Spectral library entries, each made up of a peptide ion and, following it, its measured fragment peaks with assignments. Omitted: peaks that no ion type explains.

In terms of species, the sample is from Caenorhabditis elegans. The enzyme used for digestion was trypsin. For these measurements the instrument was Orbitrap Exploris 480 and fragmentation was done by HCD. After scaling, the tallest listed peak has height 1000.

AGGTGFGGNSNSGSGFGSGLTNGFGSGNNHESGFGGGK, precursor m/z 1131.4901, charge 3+
120.080(406) imm F
318.177(662) y4
326.145(334) b5-H2O
465.239(290) y5
473.212(617) b6-H2O
609.299(554) y7
652.783(640) y14++
738.339(350) y8
754.822(780) y16++
811.854(360) y17++
862.370(545) y18++
875.401(376) y9
947.426(511) y20++
1019.449(699) y22++
1121.489(499) y24++
1160.500(356) y12
1193.516(349) y26++
1237.033(485) y27++
1304.553(849) y14
1337.594(340) y29++
1394.607(342) y30++
1423.120(411) y31++
1443.111(444) y32-NH3++
1451.618(1000) y15
1508.633(303) y16
1622.700(383) y17
Match probability: 0.99

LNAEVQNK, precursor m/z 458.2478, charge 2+
129.102(1000) y1-H2O
130.086(198) y1-NH3
147.112(296) y1
158.091(106) internal NA-CO
186.086(193) internal NA
200.138(208) a2
211.106(308) b2-NH3
228.133(885) b2
261.155(467) y2
371.200(140) y3-H2O
372.187(220) y3-NH3
389.214(282) y3
411.185(175) b4-NH3
488.279(588) y4
617.320(352) y5
688.356(788) y6
785.377(332) y7-NH3
802.400(868) y7
Match probability: 0.98

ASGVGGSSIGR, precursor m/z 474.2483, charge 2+
129.101(275) internal GV-CO
131.081(90) a2
141.066(51) b2-H2O
157.095(51) internal GV
159.076(94) b2
175.118(60) y1
198.086(269) b3-H2O
216.096(77) b3
232.140(34) y2
244.128(26) internal SGV
287.170(165) a4
315.166(36) b4
345.222(17) y3
366.702(17) y8++
386.206(20) y9-H2O++
432.254(35) y4
519.286(46) y5
576.305(183) y6
616.308(22) y7-NH3
633.327(1000) y7
732.397(71) y8
789.417(198) y9
Match probability: 0.99

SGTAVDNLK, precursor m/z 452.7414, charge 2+
129.102(1000) y1-H2O
130.086(504) y1-NH3
147.112(675) y1
400.218(643) y8-H2O++
443.737(283) p-H2O++
489.264(620) y4
588.333(925) y5
659.368(789) y6
Match probability: 0.99

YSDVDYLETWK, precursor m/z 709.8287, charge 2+
129.101(89) y1-H2O
130.086(74) y1-NH3
136.075(1000) imm Y
147.113(161) y1
159.091(33) imm W
223.106(240) a2
233.091(32) b2-H2O
251.101(170) b2
316.165(22) y2-NH3
330.130(30) internal DVD
333.192(99) y2
348.116(122) b3-H2O
366.127(233) b3
417.160(23) internal SDVD
434.238(102) y3
521.225(32) internal DYLE
563.284(102) y4
676.357(95) y5
839.430(128) y6
954.454(322) y7
1053.533(82) y8
1168.547(222) y9
1237.554(23) y10-H2O
1255.581(184) y10
Match probability: 0.99

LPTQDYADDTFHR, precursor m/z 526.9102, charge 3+
120.080(672) imm F
136.075(1000) imm Y
175.118(677) y1
459.243(720) y3
489.214(324) y12+++
489.546(525) y12+++ iso1
555.273(316) b5
560.291(480) y4
625.754(300) y10-NH3++
675.318(497) y5
684.788(303) y11++
790.341(698) y6
1139.468(356) y9
Match probability: 0.99